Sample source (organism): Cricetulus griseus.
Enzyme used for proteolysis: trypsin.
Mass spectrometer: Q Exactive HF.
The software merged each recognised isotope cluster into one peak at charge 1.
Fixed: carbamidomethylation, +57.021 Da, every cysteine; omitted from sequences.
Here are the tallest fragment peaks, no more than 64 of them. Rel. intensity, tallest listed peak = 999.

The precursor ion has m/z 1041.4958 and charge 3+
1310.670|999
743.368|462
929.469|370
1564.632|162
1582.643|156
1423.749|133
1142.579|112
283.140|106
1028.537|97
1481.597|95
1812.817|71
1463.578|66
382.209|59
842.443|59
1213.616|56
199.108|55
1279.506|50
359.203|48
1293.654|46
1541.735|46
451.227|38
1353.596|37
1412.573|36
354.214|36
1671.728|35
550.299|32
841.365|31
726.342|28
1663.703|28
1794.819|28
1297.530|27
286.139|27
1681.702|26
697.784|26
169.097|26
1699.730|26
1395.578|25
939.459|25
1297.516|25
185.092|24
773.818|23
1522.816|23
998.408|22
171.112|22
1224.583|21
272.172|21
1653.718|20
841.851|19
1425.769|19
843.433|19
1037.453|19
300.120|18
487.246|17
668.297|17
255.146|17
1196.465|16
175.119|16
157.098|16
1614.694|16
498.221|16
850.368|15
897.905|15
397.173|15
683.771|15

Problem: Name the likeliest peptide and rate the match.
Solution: TPSPDSVSEHGGCTSTVLPANVSVPASESPR (near certain)

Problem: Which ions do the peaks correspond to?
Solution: 1310.670 [y13], 743.368 [y7], 929.469 [y9], 1582.643 [b16-H2O], 1423.749 [y14], 1142.579 [y11], 283.140 [internal-PAN], 1028.537 [y10], 1481.597 [b15-H2O], 1812.817 [b18], 382.209 [internal-PANV], 842.443 [y8], 1213.616 [y12], 199.108 [b2], 359.203 [y3], 1293.654 [y13-NH3], 1412.573 [b14], 1671.728 [a17], 841.365 [b17-H2O++], 726.342 [y7-NH3], 1794.819 [b18-H2O], 286.139 [b3], 1681.702 [b17-H2O], 697.784 [b14-H2O++], 169.097 [internal-PA], 1699.730 [b17], 185.092 [internal-PS], 1522.816 [y15], 171.112 [a2], 272.172 [y2], 1037.453 [b10], 300.120 [internal-SPD], 255.146 [y2-NH3], 175.119 [y1], 157.098 [internal-PS-CO], 498.221 [b5], 850.368 [b17++], 897.905 [b18-H2O++], 397.173 [internal-PSPD]

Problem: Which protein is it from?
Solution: 182 kDa tankyrase-1-binding protein (Tnks1bp1, A0A9J7JM77), residues 264 to 294; the same sequence is also encoded elsewhere (other genes: 1).